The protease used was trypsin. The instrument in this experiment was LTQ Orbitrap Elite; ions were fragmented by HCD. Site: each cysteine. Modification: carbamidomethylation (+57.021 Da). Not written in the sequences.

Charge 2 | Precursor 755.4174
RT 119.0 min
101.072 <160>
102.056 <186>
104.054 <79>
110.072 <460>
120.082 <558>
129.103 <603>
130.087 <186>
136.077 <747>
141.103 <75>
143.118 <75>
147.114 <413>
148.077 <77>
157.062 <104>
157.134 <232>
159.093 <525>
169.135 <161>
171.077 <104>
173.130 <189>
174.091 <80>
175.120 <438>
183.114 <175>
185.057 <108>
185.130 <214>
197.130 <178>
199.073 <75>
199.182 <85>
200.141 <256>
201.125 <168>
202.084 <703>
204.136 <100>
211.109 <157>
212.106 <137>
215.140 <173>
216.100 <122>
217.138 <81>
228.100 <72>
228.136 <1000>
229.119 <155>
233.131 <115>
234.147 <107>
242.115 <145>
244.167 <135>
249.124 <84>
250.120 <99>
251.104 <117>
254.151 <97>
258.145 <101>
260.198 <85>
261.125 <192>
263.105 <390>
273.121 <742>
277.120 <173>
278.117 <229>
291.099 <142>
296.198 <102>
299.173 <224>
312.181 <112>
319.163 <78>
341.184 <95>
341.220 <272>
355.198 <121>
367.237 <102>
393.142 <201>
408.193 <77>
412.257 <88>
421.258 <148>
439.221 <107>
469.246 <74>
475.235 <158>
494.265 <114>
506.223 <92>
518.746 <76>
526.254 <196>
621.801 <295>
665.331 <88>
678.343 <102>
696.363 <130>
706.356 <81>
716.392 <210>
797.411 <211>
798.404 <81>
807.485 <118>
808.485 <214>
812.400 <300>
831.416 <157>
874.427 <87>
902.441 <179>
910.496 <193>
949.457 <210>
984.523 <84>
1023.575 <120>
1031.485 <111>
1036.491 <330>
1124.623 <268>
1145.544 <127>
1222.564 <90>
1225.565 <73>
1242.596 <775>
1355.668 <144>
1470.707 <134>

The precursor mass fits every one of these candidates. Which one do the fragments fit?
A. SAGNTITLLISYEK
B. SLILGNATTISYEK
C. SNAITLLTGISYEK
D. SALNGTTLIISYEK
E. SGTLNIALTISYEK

Result: C, SNAITLLTGISYEK. b and y ions matched to peaks: 4 for A, 4 for B, 10 for C, 4 for D and 3 for E.

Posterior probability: 0.99
Explained peaks: y1 (147.11) | y3 (439.22) | y4 (526.25) | y6 (696.36) | y7 (797.41) | y8 (910.50) | y9 (1023.58) | y10 (1124.62) | b2 (202.08) | b3 (273.12) | y1-18 (129.10) | y1-17 (130.09) | y2-18 (258.15) | y6-18 (678.34) | b2-17 (185.06) | b5-18 (469.25) | a2 (174.09) | internal-NAI (299.17) | Imm-E (102.06) | Imm-Y (136.08)